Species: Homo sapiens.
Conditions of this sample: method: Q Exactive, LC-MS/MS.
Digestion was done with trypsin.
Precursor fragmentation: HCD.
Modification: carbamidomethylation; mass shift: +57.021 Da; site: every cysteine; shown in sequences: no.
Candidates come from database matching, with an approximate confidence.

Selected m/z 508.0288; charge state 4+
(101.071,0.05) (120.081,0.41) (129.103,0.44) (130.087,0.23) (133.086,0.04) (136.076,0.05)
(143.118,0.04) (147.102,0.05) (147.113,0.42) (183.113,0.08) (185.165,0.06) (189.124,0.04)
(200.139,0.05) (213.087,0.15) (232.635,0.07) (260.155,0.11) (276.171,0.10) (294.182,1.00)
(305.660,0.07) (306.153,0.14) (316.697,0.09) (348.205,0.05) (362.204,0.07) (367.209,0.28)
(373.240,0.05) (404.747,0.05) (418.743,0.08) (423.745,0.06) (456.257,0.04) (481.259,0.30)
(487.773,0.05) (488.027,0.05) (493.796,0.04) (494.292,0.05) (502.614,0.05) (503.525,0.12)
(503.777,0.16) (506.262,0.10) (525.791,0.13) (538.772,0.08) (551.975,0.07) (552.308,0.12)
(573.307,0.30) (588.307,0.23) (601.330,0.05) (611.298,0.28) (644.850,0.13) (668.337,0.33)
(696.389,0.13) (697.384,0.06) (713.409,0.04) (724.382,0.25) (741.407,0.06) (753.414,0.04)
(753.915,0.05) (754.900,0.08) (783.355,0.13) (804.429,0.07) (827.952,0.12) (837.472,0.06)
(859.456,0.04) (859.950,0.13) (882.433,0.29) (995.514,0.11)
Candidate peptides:
* QVRPM[+15.9949]LLVDDRALPDFK [99%]
Calculated mass: 2028.0826 Da
Protein: Haloacid dehalogenase-like hydrolase domain-containing protein 2 (HDHD2, Q9H0R4)
Protein positions: 87-103
Precursor neutral mass: 2028.086 Da
Order not shown by the fragments: Q1-V2, R3-L6, R11-L13, P14-D15
Ion assignments: 147.113: y1; 294.182: y2; 506.262: y4; 423.745: y7²⁺; 481.259: y8²⁺; 538.772: y9²⁺; 588.307: y10²⁺; 644.850: y11²⁺; 601.330: y15³⁺; 741.407: b6; 129.103: y1-H2O; 130.087: y1-NH3; 276.171: y2-H2O; 367.209: b3-NH3; 232.635: b4-NH3²⁺; 611.298: b5-NH3; 305.660: b5-H2O²⁺; 306.153: b5-NH3²⁺; 724.382: b6-NH3; 362.204: b6-H2O²⁺; 837.472: b7-NH3; 418.743: b7-H2O²⁺; 525.791: b9-H2O²⁺; 753.414: b13-H2O²⁺; 753.915: b13-NH3²⁺; 859.456: b15-H2O²⁺; 859.950: b15-NH3²⁺; 101.071: a1; 200.139: a2; 713.409: a6; 503.525: parent-H2O⁴⁺; 503.777: parent-NH3⁴⁺; 213.087: PD internal; 456.257: DRAL internal; 120.081: imm(F)